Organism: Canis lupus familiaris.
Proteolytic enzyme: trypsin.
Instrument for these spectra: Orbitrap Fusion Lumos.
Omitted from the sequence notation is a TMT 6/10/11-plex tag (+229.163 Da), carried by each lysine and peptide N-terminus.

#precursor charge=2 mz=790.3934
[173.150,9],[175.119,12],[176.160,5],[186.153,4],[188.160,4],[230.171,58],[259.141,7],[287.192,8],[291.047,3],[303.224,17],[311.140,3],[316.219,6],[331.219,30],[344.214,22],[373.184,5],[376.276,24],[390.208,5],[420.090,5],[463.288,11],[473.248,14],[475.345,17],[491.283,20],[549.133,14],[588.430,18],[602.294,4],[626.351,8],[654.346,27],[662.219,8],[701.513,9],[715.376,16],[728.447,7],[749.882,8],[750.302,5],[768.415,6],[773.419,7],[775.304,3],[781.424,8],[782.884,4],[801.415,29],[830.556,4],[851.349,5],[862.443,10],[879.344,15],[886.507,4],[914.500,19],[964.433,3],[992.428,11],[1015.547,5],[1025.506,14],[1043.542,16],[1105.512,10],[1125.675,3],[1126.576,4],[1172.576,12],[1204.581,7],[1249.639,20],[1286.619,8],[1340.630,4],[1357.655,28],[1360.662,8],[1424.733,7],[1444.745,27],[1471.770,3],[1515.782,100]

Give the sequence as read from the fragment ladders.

The precursor m/z of 790.3934 at charge 2+ translates to a neutral mass of 1578.772 Da.

b-ion series, N-terminus onward, starting at 1.007 (a proton):
b1 344.214: +343.207 = N with the terminal +229.16
b2 491.283: +147.069 = F
b3 654.346: +163.063 = Y
b4 801.415: +147.069 = F
b5 914.500: +113.085 = L/I
b6 1043.542: +129.042 = E
Going from the last b ion to the whole peptide (MH+ minus water): 518.23 = a gap of unknown composition

Reading, N- to C-terminus: NFYFLE[gap 518.23] (unresolved stretches are given as masses). I and L are not distinguished.

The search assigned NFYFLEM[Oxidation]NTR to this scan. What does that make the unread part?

Gap 518.23 -> M[Oxidation]NTR (518.227)
Calculated mass 1578.770 Da; observed 1578.772 Da.

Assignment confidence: 99%
Peak labels: 230.171 = whole tag | 801.415 = b4 | 654.346 = b3 | 344.214 = b1 | 491.283 = b2 | 914.500 = b5 | 1043.542 = b6 | 715.376 = y6-CH4SO | 473.248 = y4-CH4SO | 1025.506 = y8-CH4SO | 175.119 = y1 | 1172.576 = b7-H2O | 463.288 = a2 | 862.443 = y7-CH4SO | 1286.619 = b8-H2O | 626.351 = a3 | 773.419 = a4 | 259.141 = y2-NH3 | 316.219 = a1 | 373.184 = y3-NH3 | 1015.547 = a6 | 390.208 = y3 | 602.294 = y5-CH4SO | 1126.576 = b7-CH4SO | 886.507 = a5